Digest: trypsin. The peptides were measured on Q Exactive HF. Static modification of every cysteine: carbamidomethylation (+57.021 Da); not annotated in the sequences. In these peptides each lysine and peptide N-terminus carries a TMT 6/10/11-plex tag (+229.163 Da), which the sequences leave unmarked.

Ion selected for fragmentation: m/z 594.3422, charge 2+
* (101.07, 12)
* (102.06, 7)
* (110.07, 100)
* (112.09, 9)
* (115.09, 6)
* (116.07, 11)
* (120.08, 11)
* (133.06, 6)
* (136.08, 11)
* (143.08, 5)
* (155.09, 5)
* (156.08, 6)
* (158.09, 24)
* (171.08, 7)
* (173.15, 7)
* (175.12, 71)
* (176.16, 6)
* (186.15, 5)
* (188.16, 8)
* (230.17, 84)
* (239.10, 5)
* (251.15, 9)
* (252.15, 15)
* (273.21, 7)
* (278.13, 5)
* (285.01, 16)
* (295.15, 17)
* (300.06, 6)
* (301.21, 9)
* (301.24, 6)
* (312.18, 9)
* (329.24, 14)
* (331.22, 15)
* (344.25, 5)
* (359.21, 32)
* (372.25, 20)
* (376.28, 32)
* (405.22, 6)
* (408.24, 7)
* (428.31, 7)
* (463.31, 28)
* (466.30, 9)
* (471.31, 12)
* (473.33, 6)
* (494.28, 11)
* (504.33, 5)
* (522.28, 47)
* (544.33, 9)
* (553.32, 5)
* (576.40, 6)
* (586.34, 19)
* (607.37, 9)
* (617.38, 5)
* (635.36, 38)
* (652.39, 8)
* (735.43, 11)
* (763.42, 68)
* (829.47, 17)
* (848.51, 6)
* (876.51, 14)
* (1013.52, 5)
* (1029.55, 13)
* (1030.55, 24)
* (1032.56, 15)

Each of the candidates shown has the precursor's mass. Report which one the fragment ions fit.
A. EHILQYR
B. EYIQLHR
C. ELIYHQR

Answer: B
Number of matched b and y ions: 3 for A, 9 for B and 3 for C.

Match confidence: 0.99
Peak assignments: Q immonium (101.07), E immonium (102.06), H immonium (110.07), R-NH3 immonium (112.09), Y immonium (136.08), y1-NH3 (158.09), y1 (175.12), tag ion (230.17), internal LH (251.15), y2-NH3 (295.15), y2 (312.18), a1 (331.22), b1 (359.21), internal YIQ (405.22), y3-NH3 (408.24), a2 (494.28), b2 (522.28), y4 (553.32), a3 (607.37), b3 (635.36), a4 (735.43), b4 (763.42), y6 (829.47), a5 (848.51), b5 (876.51)